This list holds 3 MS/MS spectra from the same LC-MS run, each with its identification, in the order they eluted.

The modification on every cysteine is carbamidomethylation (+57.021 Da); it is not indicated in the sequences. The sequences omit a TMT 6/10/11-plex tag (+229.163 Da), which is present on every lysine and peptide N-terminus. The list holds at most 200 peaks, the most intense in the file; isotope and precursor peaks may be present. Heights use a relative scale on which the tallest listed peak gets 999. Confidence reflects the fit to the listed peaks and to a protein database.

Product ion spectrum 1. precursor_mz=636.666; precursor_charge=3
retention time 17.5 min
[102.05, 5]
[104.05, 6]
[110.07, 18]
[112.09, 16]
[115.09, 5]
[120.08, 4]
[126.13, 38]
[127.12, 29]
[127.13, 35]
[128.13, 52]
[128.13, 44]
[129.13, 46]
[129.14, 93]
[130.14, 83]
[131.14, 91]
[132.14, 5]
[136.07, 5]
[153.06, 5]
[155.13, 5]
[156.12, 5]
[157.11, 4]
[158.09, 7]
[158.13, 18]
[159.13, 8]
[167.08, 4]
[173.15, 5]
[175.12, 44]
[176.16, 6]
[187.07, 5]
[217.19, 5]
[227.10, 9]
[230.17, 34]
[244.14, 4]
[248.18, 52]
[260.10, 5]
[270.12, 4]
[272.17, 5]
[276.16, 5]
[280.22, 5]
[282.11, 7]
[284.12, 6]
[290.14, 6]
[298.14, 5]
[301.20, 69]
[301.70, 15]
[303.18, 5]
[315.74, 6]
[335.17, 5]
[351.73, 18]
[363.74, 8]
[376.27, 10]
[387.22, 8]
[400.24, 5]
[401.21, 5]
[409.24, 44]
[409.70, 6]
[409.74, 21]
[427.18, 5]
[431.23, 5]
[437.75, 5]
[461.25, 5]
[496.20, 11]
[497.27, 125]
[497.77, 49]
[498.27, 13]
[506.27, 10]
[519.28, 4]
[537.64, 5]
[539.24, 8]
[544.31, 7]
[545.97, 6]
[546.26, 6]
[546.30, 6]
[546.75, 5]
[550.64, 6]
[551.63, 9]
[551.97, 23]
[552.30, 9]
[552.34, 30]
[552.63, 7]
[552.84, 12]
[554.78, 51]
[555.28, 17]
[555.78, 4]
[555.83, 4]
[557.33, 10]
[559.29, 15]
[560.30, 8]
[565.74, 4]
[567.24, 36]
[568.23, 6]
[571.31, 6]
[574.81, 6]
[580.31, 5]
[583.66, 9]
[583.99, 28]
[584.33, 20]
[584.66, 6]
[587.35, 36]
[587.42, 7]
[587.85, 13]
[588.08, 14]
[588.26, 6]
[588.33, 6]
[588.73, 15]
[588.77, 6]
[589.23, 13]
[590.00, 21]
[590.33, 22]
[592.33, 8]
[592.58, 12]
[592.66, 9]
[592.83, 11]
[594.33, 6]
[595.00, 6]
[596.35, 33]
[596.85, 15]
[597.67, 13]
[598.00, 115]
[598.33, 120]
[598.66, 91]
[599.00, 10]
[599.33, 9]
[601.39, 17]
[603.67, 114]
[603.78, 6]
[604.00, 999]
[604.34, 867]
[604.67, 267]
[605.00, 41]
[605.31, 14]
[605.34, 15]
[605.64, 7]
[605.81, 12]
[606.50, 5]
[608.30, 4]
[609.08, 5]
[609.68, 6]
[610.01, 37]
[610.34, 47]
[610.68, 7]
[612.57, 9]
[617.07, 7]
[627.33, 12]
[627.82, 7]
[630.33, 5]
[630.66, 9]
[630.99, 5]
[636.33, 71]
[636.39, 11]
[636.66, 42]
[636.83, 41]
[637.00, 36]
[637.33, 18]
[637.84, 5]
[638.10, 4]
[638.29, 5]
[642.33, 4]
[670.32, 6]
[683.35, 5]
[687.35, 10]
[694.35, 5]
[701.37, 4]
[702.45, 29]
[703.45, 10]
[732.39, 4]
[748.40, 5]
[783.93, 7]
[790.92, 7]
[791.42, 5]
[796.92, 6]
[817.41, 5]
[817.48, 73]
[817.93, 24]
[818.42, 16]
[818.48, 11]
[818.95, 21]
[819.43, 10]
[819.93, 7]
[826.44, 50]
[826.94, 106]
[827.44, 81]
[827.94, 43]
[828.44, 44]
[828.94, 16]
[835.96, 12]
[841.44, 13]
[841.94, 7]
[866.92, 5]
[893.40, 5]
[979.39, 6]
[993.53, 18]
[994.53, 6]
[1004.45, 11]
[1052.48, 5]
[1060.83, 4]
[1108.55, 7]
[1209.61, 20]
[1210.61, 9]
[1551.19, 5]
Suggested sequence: KDDGYGDKS(ph)R
P(correct): 0.90
Elemental formula: C70[13C]12H134N18[15N]3O28P; Observed mass: 1906.976 Da; Order not fixed by the main ion series: G6-D7
Fragment ions: Imm-R-NH3 = 112.09, reporter = 126.13, reporter = 127.12, reporter = 127.13, reporter = 128.13, reporter = 128.13, reporter = 129.13, reporter = 129.14, reporter = 130.14, reporter = 131.14, reporter M+1 = 132.14, Imm-Y = 136.07, y1-H2O = 157.11, y1-NH3 = 158.09, y1 = 175.12, tag ion = 230.17, y2-H3PO4 = 244.14, y3-H3PO4²⁺ = 301.20, y3-H3PO4²⁺ M+1 = 301.70, b2²⁺ = 351.73, y5-H3PO4²⁺ = 387.22, b3-H2O²⁺ = 400.24, b3²⁺ = 409.24, b3²⁺ M+1 = 409.74, b4²⁺ = 437.75, y7-H3PO4²⁺ = 497.27, y7-H3PO4²⁺ M+1 = 497.77, y7-H3PO4²⁺ M+2 = 498.27, b5²⁺ = 519.28, y7²⁺ = 546.26, y8-H3PO4²⁺ = 554.78, y8-H3PO4²⁺ M+1 = 555.28, y8-H3PO4²⁺ M+2 = 555.78, b1 = 587.42, y3-H3PO4 = 601.39, precursor-H3PO4³⁺ = 604.00, precursor-H3PO4³⁺ M+1 = 604.34, precursor-H3PO4³⁺ M+2 = 604.67, precursor-H3PO4³⁺ M+3 = 605.00, b7²⁺ = 605.31, b7²⁺ M+1 = 605.81, precursor-H2O³⁺ = 630.66, precursor-H2O³⁺ M+1 = 630.99, precursor³⁺ = 636.66, precursor³⁺ M+1 = 637.00, precursor³⁺ M+2 = 637.33, b2 = 702.45, b2 M+1 = 703.45, b8²⁺ = 783.93, b3 = 817.48, b3 M+1 = 818.48, y7-H3PO4 = 993.53, y7-H3PO4 M+1 = 994.53, y8-H3PO4 = 1108.55, b7 = 1209.61, b7 M+1 = 1210.61

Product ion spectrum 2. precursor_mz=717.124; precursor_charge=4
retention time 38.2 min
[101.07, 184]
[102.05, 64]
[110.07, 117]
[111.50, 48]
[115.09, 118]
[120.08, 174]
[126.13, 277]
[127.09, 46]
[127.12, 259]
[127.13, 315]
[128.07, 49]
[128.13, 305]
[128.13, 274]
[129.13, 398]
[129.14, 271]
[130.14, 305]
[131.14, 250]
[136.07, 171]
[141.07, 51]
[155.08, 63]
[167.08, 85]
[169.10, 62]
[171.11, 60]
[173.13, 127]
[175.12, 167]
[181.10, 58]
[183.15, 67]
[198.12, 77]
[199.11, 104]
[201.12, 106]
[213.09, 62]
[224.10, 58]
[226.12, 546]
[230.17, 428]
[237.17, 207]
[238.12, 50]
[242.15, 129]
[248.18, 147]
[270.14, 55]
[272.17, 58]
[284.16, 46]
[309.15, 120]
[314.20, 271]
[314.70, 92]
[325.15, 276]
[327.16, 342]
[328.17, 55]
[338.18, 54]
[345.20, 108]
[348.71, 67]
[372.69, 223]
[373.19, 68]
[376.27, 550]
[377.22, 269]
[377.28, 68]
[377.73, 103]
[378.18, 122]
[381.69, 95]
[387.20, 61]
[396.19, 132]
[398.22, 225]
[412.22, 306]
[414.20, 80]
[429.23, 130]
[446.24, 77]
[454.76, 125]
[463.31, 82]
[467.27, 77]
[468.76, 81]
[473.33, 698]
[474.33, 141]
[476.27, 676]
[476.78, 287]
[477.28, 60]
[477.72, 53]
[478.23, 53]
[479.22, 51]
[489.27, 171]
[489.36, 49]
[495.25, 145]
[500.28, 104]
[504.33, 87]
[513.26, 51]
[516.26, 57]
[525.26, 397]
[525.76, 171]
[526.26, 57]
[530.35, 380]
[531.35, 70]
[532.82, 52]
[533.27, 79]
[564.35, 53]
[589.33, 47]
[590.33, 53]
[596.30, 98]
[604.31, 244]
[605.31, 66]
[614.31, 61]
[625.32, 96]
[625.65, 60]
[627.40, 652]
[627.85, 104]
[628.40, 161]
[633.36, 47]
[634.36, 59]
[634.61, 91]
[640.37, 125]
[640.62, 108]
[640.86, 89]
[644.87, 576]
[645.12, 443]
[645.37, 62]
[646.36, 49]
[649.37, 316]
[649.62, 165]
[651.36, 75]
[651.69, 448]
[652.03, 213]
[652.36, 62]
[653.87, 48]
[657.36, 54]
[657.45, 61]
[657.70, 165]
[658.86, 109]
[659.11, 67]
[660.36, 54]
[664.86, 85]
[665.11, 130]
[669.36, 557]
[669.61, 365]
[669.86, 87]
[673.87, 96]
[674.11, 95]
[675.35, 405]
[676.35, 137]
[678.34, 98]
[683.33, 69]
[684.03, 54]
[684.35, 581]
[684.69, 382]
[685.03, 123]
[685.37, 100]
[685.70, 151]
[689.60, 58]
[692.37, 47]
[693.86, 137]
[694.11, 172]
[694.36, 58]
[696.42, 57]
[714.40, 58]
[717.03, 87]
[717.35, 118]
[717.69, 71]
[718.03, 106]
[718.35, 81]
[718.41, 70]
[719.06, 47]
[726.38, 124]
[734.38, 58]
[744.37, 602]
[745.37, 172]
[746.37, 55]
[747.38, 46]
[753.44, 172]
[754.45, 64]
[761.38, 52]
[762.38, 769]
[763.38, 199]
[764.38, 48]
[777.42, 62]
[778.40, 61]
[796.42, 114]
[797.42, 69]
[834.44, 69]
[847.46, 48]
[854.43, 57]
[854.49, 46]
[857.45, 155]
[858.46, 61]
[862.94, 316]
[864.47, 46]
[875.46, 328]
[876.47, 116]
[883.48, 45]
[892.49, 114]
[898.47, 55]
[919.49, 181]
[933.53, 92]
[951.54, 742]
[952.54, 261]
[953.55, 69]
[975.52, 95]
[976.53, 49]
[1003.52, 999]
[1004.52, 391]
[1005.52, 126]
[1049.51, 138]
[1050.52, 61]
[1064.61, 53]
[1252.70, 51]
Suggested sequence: SESAASLQPQTSVTSLPTGS(ph)PGPK
P(correct): 0.99
Elemental formula: C114[13C]8H204N29[15N]2O45P; Observed mass: 2864.467 Da; Order not fixed by the main ion series: S1-E2, P9-T14, S15-L16, P17-S20
Fragment ions: Imm-Q = 101.07, Imm-E = 102.05, reporter = 126.13, internal PG-CO = 127.09, reporter = 127.12, reporter = 127.13, reporter = 128.13, reporter = 128.13, reporter = 129.13, reporter = 129.14, reporter = 130.14, reporter = 131.14, internal PG = 155.08, internal PT-CO = 171.11, internal SL-CO = 173.13, internal PT-H2O = 181.10, internal QP-CO = 198.12, internal PT = 199.11, internal SL = 201.12, internal QP = 226.12, tag ion = 230.17, y2²⁺ = 237.17, internal LQ = 242.15, internal PQT-H2O = 309.15, y4²⁺ = 314.20, y4²⁺ M+1 = 314.70, internal PQT = 327.16, internal PQT M+1 = 328.17, y5-H3PO4²⁺ = 348.71, y1 = 376.27, y6-H3PO4²⁺ = 377.22, y1 M+1 = 377.28, y6-H3PO4²⁺ M+1 = 377.73, internal PQTS = 414.20, b2 = 446.24, y2 = 473.33, y2 M+1 = 474.33, y8-H3PO4²⁺ = 476.27, y8-H3PO4²⁺ M+1 = 476.78, y8-H3PO4²⁺ M+2 = 477.28, internal PQTSV = 513.26, y8-H2O²⁺ = 516.26, y8²⁺ = 525.26, y8²⁺ M+1 = 525.76, y8²⁺ M+2 = 526.26, y3 = 530.35, y3 M+1 = 531.35, y9-H3PO4²⁺ = 532.82, b3 = 533.27, b4 = 604.31, b4 M+1 = 605.31, y10²⁺ = 625.32, y4 = 627.40, y4 M+1 = 628.40, b5 = 675.35, b5 M+1 = 676.35, y5-H3PO4 = 696.42, a6 = 734.38, b6-H2O = 744.37, b6-H2O M+1 = 745.37, b6-H2O M+2 = 746.37, y6-H3PO4 = 753.44, y6-H3PO4 M+1 = 754.45, b6 = 762.38, b6 M+1 = 763.38, b6 M+2 = 764.38, a7 = 847.46, y7-H3PO4 = 854.49, b7-H2O = 857.45, b7-H2O M+1 = 858.46, b7 = 875.46, b7 M+1 = 876.47, y8-H3PO4 = 951.54, y8-H3PO4 M+1 = 952.54, y8-H3PO4 M+2 = 953.55, a8 = 975.52, a8 M+1 = 976.53, b8 = 1003.52, b8 M+1 = 1004.52, b8 M+2 = 1005.52, y8 = 1049.51, y8 M+1 = 1050.52, y11-H3PO4 = 1252.70

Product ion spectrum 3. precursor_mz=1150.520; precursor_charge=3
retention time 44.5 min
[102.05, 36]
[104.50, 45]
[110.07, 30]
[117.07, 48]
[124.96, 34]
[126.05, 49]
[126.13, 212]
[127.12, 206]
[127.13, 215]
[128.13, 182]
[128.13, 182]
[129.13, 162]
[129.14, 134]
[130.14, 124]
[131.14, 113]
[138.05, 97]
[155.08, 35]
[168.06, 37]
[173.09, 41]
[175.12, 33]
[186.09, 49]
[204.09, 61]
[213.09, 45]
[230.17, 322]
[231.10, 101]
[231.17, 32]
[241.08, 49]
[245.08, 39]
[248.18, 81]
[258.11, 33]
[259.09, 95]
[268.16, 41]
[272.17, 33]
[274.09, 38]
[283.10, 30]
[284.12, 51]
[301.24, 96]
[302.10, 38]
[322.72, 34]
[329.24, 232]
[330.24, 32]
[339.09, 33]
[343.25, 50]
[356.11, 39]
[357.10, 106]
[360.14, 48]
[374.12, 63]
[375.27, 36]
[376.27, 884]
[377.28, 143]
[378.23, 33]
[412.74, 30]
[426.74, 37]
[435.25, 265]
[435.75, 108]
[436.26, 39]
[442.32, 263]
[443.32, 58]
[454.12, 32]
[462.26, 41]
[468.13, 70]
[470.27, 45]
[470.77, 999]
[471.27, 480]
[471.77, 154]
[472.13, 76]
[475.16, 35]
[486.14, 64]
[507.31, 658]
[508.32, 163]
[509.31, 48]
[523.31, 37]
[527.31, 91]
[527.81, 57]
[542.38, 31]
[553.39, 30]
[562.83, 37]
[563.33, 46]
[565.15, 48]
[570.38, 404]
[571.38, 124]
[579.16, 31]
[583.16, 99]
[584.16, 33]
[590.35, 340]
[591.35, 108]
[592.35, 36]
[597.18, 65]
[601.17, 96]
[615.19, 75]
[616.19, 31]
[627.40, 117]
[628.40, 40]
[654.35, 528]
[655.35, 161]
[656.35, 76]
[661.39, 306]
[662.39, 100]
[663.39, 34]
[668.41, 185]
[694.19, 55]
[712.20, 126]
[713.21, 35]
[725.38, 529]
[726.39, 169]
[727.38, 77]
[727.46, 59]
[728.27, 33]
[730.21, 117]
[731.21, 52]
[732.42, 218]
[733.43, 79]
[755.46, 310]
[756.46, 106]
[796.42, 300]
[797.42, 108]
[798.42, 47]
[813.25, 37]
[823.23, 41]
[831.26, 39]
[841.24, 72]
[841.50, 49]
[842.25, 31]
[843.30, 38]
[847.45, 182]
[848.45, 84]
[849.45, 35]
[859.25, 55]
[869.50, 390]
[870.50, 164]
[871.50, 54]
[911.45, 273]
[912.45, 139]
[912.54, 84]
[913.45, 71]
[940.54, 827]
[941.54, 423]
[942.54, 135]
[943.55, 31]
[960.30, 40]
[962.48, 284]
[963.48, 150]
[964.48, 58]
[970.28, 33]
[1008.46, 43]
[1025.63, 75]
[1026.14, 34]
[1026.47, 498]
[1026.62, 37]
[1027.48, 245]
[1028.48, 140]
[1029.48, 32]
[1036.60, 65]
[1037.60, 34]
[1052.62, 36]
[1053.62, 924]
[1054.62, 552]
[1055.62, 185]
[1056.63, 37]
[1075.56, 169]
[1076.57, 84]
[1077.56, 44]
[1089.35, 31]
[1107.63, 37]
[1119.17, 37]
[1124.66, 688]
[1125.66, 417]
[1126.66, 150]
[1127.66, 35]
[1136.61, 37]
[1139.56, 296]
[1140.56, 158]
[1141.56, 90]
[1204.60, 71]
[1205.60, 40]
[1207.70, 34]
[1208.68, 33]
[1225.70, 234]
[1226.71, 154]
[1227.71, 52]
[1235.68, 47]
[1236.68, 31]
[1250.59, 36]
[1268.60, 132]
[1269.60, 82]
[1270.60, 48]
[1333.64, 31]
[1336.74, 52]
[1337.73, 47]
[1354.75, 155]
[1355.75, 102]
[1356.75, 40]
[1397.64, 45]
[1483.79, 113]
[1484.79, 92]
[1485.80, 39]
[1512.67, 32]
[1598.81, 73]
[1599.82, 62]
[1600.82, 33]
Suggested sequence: VLQGQNALATEEDGS(ph)DDEELDDAAM(ox)MK
P(correct): 0.95
Elemental formula: C132[13C]8H228N33[15N]2O59PS2; Observed mass: 3448.538 Da; Order not fixed by the main ion series: G14-D16
Fragment ions: Imm-E = 102.05, reporter = 126.13, reporter = 127.12, reporter = 127.13, reporter = 128.13, reporter = 128.13, reporter = 129.13, reporter = 129.14, reporter = 130.14, reporter = 131.14, internal AT-H2O = 155.08, internal AT = 173.09, internal QG = 186.09, internal TE-H2O = 213.09, tag ion = 230.17, internal TE = 231.10, tag ion M+1 = 231.17, internal EE-H2O = 241.08, internal ED = 245.08, internal DAA = 258.11, internal EE = 259.09, a1 = 301.24, internal EDG = 302.10, b1 = 329.24, b1 M+1 = 330.24, internal EED-H2O = 356.11, internal TEE = 360.14, internal EED = 374.12, y1 = 376.27, y1 M+1 = 377.28, b2 = 442.32, b2 M+1 = 443.32, internal TEED = 475.16, y2 = 507.31, y2 M+1 = 508.32, a3 = 542.38, b3 = 570.38, b3 M+1 = 571.38, y3-CH4SO = 590.35, y3-CH4SO M+1 = 591.35, b4 = 627.40, b4 M+1 = 628.40, y3 = 654.35, y3 M+1 = 655.35, y3 M+2 = 656.35, y4-CH4SO = 661.39, y4-CH4SO M+1 = 662.39, y4-CH4SO M+2 = 663.39, y4 = 725.38, y4 M+1 = 726.39, y4 M+2 = 727.38, a5 = 727.46, y5-CH4SO = 732.42, y5-CH4SO M+1 = 733.43, b5 = 755.46, b5 M+1 = 756.46, y5 = 796.42, y5 M+1 = 797.42, y5 M+2 = 798.42, a6 = 841.50, y6-CH4SO = 847.45, y6-CH4SO M+1 = 848.45, y6-CH4SO M+2 = 849.45, b6 = 869.50, b6 M+1 = 870.50, b6 M+2 = 871.50, y6 = 911.45, y6 M+1 = 912.45, a7 = 912.54, y6 M+2 = 913.45, b7 = 940.54, b7 M+1 = 941.54, b7 M+2 = 942.54, b7 M+3 = 943.55, y7-CH4SO = 962.48, y7-CH4SO M+1 = 963.48, y7-CH4SO M+2 = 964.48, y7-H2O = 1008.46, a8 = 1025.63, y7 = 1026.47, a8 M+1 = 1026.62, y7 M+1 = 1027.48, y7 M+2 = 1028.48, y7 M+3 = 1029.48, b8-NH3 = 1036.60, b8-NH3 M+1 = 1037.60, b8 = 1053.62, b8 M+1 = 1054.62, b8 M+2 = 1055.62, b8 M+3 = 1056.63, y8-CH4SO = 1075.56, y8-CH4SO M+1 = 1076.57, y8-CH4SO M+2 = 1077.56, b9-NH3 = 1107.63, b9 = 1124.66, b9 M+1 = 1125.66, b9 M+2 = 1126.66, b9 M+3 = 1127.66, y8 = 1139.56, y8 M+1 = 1140.56, y8 M+2 = 1141.56, y9-CH4SO = 1204.60, y9-CH4SO M+1 = 1205.60, b10-H2O = 1207.70, b10-NH3 = 1208.68, b10 = 1225.70, b10 M+1 = 1226.71, b10 M+2 = 1227.71, y9-H2O = 1250.59, y9 = 1268.60, y9 M+1 = 1269.60, y9 M+2 = 1270.60, y10-CH4SO = 1333.64, b11-H2O = 1336.74, b11-NH3 = 1337.73, b11 = 1354.75, b11 M+1 = 1355.75, b11 M+2 = 1356.75, y10 = 1397.64, b12 = 1483.79, b12 M+1 = 1484.79, b12 M+2 = 1485.80, y11 = 1512.67, b13 = 1598.81, b13 M+1 = 1599.82, b13 M+2 = 1600.82

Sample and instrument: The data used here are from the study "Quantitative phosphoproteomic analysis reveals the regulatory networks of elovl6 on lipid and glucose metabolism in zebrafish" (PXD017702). Biological source: Danio rerio. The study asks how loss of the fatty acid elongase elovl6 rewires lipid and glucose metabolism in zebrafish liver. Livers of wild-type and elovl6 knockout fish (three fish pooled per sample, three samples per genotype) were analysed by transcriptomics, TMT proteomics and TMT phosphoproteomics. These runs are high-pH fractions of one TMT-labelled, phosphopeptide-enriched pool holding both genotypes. Recorded for this sample: material: liver; extract: IMAC phosphopeptide enrichment; tmt mix: wild type and elovl6 knockout livers. The proteins had been digested by trypsin. Mass spectrometer Q Exactive Plus, fragmentation HCD.